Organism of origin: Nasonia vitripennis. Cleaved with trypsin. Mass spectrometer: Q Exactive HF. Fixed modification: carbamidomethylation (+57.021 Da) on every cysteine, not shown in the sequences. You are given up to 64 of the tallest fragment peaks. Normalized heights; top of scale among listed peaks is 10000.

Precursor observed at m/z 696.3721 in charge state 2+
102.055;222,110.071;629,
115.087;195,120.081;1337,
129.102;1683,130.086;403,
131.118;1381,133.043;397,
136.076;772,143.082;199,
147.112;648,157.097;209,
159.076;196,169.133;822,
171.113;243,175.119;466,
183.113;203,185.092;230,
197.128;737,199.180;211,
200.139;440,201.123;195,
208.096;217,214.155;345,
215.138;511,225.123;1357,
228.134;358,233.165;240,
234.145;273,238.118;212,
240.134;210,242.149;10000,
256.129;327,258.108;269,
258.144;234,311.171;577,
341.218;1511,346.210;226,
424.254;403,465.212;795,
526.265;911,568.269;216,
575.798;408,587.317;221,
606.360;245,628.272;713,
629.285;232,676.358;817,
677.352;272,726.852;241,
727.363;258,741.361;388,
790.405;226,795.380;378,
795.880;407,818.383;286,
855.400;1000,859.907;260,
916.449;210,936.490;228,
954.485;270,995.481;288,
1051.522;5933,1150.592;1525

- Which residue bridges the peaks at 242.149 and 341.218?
  Observed difference: 99.069. Matching residue: valine (V). Residue mass: 99.068.

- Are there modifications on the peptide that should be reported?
  None.

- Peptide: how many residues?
  It has 12 residues.

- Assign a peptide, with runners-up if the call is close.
  #1 IQVPVNLYCASK (0.99)

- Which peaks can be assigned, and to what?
  129.102 (y1-H2O), 130.086 (y1-NH3), 133.043 (immonium C(cam)), 136.076 (immonium Y), 147.112 (y1), 159.076 (internal AS), 169.133 (internal VP-CO), 197.128 (internal VP), 200.139 (internal QV-CO), 214.155 (a2), 225.123 (b2-NH3), 228.134 (internal QV), 234.145 (y2), 242.149 (b2), 311.171 (internal PVN), 341.218 (b3), 424.254 (internal QVPV), 465.212 (y4), 526.265 (y9(2+)), 575.798 (y10(2+)), 587.317 (internal PVNLY), 628.272 (y5), 741.361 (y6), 855.400 (y7), 1051.522 (y9), 1150.592 (y10)

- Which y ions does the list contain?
  y1, y2, y4, y5, y6, y7, y9 and y10.

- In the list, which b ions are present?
  b2 and b3.

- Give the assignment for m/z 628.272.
  The ion y5 gives the peak at m/z 628.272; it corresponds to the last 5 residues (YCASK), charge 1+.

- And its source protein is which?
  Uncharacterized protein (A0A7M7GA16), residues 185 to 196.